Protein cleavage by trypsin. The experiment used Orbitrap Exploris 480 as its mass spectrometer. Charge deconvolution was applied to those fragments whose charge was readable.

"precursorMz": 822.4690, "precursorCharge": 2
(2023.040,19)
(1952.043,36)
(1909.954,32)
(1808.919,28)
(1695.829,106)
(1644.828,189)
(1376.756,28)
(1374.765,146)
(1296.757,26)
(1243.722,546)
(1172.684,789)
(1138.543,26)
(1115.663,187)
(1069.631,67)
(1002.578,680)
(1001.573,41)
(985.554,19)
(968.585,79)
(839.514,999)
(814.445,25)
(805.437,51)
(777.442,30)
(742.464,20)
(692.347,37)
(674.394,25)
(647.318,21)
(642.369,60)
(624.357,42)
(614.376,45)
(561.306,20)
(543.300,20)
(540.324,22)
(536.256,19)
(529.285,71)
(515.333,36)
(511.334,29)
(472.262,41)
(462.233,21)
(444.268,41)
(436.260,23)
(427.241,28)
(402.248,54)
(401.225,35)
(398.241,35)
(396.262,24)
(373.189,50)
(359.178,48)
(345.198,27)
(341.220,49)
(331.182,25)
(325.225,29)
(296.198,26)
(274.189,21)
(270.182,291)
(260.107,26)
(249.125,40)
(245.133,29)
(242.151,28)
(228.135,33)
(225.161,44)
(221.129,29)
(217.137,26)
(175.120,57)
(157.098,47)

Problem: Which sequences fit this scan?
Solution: GVLMAGLYPNLIQVR (near certain, 99%)

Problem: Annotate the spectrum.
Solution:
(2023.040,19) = ?
(1952.043,36) = ?
(1909.954,32) = ?
(1808.919,28) = ?
(1695.829,106) = ?
(1644.828,189) = ?
(1376.756,28) = ?
(1374.765,146) = y12
(1296.757,26) = ?
(1243.722,546) = y11
(1172.684,789) = y10
(1138.543,26) = ?
(1115.663,187) = y9
(1069.631,67) = ?
(1002.578,680) = y8
(1001.573,41) = ?
(985.554,19) = y8-NH3
(968.585,79) = ?
(839.514,999) = y7
(814.445,25) = ?
(805.437,51) = b8
(777.442,30) = a8
(742.464,20) = y6
(692.347,37) = ?
(674.394,25) = ?
(647.318,21) = ?
(642.369,60) = b7
(624.357,42) = b7-H2O
(614.376,45) = a7
(561.306,20) = ?
(543.300,20) = ?
(540.324,22) = ?
(536.256,19) = ?
(529.285,71) = b6
(515.333,36) = y4
(511.334,29) = ?
(472.262,41) = b5
(462.233,21) = ?
(444.268,41) = a5
(436.260,23) = ?
(427.241,28) = ?
(402.248,54) = y3
(401.225,35) = b4
(398.241,35) = ?
(396.262,24) = ?
(373.189,50) = ?
(359.178,48) = ?
(345.198,27) = ?
(341.220,49) = internal NLI
(331.182,25) = ?
(325.225,29) = ?
(296.198,26) = ?
(274.189,21) = y2
(270.182,291) = b3
(260.107,26) = internal MAG
(249.125,40) = ?
(245.133,29) = internal LM
(242.151,28) = internal IQ
(228.135,33) = internal NL
(225.161,44) = ?
(221.129,29) = ?
(217.137,26) = internal LM-CO
(175.120,57) = y1
(157.098,47) = b2

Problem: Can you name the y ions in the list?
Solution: y1, y2, y3, y4, y6, y7, y8, y9, y10, y11 and y12.